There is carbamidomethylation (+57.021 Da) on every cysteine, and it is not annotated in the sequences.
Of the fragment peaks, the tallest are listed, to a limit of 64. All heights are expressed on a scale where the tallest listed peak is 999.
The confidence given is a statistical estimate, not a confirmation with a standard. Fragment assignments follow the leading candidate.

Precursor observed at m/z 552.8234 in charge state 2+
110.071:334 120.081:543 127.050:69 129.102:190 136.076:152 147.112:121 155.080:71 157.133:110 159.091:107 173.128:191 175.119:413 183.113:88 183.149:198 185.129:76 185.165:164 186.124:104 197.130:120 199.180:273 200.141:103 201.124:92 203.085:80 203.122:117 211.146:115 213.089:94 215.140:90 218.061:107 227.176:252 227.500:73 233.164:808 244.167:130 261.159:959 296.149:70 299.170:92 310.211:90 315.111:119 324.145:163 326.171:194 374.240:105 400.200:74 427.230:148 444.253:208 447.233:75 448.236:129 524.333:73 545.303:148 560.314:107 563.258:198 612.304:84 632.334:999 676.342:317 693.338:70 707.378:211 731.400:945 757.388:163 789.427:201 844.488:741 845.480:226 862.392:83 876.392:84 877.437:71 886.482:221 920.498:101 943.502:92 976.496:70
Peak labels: 120.081 -> imm F; 175.119 -> y1; 233.164 -> a2; 261.159 -> b2; 374.240 -> b3; 427.230 -> y4-NH3; 444.253 -> y4; 545.303 -> y5; 632.334 -> y6; 731.400 -> y7; 844.488 -> y8
Sequence: LFIVSTPTAR
Match confidence: 99%
Mods: none
Monoisotopic mass: 1103.6339 Da
Error: -1.5 ppm
Explained intensity: 46%
Bond coverage: 6 of 9
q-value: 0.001
Protein: Sushi repeat containing protein X-linked (SRPX, A0ABI0P205)
Position in protein: 337-346
Order not shown by the fragments: L1-F2, P7-A9
Probably mixed in: AINVFISANR, 2+, precursor 552.81. Ions: 185.129 -> b2; 299.170 -> b3; 447.233 -> y4; 560.314 -> y5; 707.378 -> y6; 920.498 -> y8

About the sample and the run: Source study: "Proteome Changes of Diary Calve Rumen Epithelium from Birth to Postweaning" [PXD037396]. The sample derives from Bos taurus. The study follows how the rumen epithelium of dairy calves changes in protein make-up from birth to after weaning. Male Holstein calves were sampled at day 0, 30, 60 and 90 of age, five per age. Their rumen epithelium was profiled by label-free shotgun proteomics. The sample: strain: Holstein; material: rumen epithelium. The proteins were cleaved with trypsin. The fragmentation method was HCD, and the measurements were made on Q Exactive HF.